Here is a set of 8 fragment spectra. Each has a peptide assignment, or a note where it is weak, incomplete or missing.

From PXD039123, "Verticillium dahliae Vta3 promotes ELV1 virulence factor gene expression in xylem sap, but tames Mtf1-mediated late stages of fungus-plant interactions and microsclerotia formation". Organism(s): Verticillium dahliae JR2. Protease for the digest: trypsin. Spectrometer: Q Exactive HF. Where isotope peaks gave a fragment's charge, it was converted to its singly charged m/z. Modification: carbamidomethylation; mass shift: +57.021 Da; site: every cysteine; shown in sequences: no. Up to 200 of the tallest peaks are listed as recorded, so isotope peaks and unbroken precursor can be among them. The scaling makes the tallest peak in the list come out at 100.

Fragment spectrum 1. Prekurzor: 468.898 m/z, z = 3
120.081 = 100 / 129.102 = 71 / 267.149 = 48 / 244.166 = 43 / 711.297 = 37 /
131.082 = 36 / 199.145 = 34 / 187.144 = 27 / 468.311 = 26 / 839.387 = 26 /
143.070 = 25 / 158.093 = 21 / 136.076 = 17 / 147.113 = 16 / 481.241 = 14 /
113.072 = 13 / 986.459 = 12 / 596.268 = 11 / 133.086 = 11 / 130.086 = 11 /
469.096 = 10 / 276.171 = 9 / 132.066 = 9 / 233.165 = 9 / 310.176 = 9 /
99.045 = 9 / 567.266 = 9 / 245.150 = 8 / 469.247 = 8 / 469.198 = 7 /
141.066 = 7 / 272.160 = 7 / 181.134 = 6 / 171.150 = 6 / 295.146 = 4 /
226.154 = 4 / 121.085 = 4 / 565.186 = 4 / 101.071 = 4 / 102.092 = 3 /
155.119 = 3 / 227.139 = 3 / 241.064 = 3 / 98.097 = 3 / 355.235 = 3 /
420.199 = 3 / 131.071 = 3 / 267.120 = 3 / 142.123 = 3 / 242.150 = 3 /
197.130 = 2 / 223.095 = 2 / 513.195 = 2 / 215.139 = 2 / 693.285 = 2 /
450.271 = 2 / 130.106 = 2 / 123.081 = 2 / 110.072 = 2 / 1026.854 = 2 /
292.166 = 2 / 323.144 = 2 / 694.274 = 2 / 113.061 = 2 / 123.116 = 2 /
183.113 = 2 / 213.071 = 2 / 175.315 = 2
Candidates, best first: unidentified

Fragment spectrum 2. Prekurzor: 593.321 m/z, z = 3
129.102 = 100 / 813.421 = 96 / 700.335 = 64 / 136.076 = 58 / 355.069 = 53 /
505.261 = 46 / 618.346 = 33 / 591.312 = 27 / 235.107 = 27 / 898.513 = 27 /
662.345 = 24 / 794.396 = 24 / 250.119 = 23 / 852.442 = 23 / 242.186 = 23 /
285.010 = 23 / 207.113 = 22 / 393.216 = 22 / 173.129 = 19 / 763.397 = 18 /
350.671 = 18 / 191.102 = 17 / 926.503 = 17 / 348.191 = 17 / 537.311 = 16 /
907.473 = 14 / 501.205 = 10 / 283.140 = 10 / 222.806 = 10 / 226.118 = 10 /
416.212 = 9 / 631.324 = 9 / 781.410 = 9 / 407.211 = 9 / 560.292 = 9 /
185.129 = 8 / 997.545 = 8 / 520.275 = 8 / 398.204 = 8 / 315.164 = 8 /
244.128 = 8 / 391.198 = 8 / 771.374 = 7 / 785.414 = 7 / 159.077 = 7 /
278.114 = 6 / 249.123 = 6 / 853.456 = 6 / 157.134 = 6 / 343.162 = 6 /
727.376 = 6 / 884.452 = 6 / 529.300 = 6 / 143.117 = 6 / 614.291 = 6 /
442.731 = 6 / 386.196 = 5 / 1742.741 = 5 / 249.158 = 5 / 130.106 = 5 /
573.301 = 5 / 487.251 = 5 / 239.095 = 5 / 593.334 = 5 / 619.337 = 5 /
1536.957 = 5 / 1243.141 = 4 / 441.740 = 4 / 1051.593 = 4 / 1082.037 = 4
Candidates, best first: unidentified

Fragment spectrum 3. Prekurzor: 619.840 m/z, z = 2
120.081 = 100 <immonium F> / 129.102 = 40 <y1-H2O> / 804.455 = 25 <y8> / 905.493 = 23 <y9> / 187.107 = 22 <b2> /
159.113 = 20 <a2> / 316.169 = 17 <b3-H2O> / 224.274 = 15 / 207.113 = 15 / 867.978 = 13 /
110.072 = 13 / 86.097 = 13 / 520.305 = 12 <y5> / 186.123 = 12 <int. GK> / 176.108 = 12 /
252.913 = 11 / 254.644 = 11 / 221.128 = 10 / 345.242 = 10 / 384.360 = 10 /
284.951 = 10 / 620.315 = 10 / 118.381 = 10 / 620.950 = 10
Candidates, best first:
1. VSFTGQVSTGKK [90%]
Formula: C54H91N15O18
Intensity explained: 61%
Backbone bonds with an ion: 4 of 11
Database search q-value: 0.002
Species: Verticillium dahliae
Order not shown by the fragments: V1-S2, G5-V7, S8-K12

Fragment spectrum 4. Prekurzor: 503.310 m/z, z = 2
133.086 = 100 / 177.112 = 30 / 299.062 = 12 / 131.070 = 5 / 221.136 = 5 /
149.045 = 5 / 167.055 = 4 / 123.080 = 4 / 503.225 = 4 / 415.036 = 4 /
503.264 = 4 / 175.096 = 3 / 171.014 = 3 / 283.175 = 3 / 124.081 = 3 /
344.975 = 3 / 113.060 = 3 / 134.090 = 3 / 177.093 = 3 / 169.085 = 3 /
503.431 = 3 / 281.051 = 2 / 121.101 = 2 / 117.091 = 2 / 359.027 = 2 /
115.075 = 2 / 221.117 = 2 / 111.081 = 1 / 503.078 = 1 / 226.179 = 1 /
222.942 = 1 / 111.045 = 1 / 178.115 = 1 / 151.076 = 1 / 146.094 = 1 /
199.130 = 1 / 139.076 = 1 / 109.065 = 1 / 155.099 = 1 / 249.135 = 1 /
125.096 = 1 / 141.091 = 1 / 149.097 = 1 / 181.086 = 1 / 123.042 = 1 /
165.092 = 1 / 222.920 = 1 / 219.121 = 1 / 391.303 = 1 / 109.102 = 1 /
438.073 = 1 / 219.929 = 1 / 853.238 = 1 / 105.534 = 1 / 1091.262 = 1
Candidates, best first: unidentified

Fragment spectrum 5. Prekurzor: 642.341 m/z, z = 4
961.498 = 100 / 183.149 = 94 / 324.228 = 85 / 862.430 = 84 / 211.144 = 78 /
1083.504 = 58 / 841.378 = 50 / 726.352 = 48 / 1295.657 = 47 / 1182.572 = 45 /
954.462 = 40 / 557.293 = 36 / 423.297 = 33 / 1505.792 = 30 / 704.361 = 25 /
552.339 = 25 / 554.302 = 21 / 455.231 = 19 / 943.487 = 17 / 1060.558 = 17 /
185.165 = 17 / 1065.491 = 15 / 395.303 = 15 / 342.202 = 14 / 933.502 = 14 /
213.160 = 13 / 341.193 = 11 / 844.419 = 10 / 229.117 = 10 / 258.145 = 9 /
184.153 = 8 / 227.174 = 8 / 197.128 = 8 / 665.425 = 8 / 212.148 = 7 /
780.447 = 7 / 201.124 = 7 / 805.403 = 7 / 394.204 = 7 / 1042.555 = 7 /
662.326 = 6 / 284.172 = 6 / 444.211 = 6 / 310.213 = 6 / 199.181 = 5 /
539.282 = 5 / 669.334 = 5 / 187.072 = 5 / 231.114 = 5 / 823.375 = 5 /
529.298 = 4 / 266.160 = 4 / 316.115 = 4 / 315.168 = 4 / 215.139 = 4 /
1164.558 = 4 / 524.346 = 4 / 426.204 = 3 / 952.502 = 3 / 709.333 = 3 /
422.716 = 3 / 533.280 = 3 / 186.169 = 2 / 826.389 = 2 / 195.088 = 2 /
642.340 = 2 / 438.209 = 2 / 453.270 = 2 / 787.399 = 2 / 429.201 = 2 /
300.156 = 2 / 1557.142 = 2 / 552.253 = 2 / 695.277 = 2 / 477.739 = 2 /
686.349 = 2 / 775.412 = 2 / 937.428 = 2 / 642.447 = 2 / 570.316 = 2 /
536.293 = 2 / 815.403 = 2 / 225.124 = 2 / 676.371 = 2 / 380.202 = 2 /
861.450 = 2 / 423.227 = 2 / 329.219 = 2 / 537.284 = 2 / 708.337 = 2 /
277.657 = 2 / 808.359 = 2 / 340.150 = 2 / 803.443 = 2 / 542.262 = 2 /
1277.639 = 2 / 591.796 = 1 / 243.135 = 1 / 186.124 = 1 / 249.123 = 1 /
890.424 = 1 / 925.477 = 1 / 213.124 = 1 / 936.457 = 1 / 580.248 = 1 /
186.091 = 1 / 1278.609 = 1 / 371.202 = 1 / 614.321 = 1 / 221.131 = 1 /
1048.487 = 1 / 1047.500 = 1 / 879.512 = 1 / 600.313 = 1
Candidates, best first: no reliable match

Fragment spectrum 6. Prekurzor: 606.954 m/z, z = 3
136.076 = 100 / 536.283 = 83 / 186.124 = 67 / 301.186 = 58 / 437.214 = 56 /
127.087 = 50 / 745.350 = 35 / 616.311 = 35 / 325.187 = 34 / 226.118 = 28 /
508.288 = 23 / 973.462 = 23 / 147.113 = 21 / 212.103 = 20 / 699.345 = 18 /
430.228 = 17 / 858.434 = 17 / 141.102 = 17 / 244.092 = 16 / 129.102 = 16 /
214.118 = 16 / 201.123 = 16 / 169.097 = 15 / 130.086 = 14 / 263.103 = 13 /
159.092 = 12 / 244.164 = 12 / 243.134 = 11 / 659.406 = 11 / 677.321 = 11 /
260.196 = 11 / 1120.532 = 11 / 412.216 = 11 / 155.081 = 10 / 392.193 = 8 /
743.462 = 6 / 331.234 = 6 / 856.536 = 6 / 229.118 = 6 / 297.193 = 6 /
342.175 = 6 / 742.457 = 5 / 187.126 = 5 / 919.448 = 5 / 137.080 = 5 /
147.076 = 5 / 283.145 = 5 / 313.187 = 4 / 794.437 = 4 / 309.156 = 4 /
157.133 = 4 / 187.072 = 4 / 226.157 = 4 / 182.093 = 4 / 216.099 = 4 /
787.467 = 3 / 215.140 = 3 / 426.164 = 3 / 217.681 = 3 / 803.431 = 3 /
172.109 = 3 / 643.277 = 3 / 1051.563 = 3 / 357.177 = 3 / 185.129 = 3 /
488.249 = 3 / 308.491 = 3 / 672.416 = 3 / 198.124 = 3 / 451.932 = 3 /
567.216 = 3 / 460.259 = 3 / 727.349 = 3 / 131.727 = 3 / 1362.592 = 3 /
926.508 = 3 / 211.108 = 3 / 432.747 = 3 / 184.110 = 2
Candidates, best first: no reliable match

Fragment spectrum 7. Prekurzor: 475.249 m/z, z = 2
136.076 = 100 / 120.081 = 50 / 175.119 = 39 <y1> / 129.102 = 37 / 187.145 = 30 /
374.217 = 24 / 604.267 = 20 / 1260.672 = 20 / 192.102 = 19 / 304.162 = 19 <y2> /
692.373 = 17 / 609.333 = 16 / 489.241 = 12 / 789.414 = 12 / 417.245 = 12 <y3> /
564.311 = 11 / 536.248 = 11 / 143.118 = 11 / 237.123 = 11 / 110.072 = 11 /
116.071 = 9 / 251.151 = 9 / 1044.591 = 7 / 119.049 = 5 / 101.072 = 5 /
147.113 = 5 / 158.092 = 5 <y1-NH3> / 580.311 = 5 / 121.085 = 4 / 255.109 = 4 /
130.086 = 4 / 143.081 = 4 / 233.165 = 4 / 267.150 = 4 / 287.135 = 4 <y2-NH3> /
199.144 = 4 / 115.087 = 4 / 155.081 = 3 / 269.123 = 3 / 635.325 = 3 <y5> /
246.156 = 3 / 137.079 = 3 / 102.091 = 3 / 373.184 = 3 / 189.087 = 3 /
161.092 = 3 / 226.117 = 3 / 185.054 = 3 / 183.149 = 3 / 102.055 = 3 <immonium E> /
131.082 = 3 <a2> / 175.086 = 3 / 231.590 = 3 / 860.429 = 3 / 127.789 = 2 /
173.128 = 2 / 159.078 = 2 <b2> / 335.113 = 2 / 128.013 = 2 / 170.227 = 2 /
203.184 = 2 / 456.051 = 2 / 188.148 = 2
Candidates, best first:
1. TGRSMLER [75%]
2. another sequence or form [25%]

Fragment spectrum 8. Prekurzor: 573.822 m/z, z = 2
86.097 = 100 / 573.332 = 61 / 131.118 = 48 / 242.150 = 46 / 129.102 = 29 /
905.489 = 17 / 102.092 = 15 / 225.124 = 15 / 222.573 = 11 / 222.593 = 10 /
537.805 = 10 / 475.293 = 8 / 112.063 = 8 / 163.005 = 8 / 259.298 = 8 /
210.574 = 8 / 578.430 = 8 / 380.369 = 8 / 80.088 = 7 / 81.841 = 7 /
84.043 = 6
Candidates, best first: no confident match